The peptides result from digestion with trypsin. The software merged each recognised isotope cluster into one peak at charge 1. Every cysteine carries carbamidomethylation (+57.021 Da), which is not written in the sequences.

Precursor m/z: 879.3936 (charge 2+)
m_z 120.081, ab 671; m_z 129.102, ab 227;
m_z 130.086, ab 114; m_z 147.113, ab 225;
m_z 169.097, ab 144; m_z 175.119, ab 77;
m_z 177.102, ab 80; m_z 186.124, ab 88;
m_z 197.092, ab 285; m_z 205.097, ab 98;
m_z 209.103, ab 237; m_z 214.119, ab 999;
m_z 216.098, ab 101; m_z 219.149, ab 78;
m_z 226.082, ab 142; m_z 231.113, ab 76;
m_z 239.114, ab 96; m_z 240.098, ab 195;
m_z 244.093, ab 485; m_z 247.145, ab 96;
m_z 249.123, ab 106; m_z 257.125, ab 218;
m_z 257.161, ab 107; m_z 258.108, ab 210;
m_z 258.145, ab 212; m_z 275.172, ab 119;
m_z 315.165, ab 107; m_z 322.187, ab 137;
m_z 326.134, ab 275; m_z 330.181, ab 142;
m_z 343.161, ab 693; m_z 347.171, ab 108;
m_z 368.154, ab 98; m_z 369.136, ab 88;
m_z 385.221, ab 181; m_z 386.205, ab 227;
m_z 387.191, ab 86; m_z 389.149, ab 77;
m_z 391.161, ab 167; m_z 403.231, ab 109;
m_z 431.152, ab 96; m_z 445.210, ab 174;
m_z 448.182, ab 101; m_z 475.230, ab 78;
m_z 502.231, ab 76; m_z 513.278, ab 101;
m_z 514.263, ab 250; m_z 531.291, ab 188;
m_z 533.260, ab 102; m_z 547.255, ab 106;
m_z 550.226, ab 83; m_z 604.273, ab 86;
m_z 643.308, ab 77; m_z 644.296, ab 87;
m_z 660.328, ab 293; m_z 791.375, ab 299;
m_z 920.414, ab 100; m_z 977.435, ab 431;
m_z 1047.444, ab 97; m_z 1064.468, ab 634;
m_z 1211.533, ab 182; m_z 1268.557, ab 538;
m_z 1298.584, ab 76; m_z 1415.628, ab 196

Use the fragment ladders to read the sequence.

With a charge of 2+, the precursor at m/z 879.3936 amounts to 1756.773 Da as a neutral molecule.

Stepping through the y ions from the C-terminus, beginning from water plus a proton (19.018):
y1 147.113: +128.095 = K
y2 275.172: +128.059 = Q
y3 403.231: +128.059 = Q
y4 531.291: +128.060 = Q
y5 660.328: +129.037 = E
y6 791.375: +131.047 = M
y7 920.414: +129.039 = E
y8 977.435: +57.021 = G
y9 1064.468: +87.033 = S
y10 1211.533: +147.065 = F
y11 1268.557: +57.024 = G
y12 1415.628: +147.071 = F
Final y -> MH+: 342.15 = a gap (residues unknown)

Start at 1.007 (a proton) and follow the b series from the N-terminus:
b2 214.119: +213.112 = tentatively G + R, or N + V, order unknown
b3 343.161: +129.042 = E
b5 547.255: +204.094 = tentatively F + G, order unknown

Partial sequence: <gap 213.112>EFGFSGEMEQQQK.

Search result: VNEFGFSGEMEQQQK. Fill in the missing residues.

213.112 = VN (calculated 213.111)
Total: 1756.773 Da calculated, 1756.773 Da from the precursor.

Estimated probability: 99%
Peak identities: 120.08 -> F immonium; 129.10 -> y1-H2O; 130.09 -> y1-NH3; 147.11 -> y1; 177.10 -> internal-FG-CO; 186.12 -> a2; 197.09 -> b2-NH3; 205.10 -> internal-FG; 214.12 -> b2; 216.10 -> internal-NE-CO; 226.08 -> internal-NE-H2O; 240.10 -> internal-EQ-H2O; 244.09 -> internal-NE; 257.13 -> internal-QQ; 257.16 -> y2-H2O; 258.11 -> internal-EQ; 258.15 -> y2-NH3; 275.17 -> y2; 315.17 -> a3; 326.13 -> b3-NH3; 343.16 -> b3; 385.22 -> y3-H2O; 386.21 -> y3-NH3; 389.15 -> internal-MEQ; 391.16 -> internal-NEF; 403.23 -> y3; 448.18 -> internal-NEFG; 513.28 -> y4-H2O; 514.26 -> y4-NH3; 531.29 -> y4; 547.26 -> b5; 643.31 -> y5-NH3; 660.33 -> y5; 791.38 -> y6; 920.41 -> y7; 977.44 -> y8; 1047.44 -> y9-NH3; 1064.47 -> y9; 1211.53 -> y10; 1268.56 -> y11; 1415.63 -> y12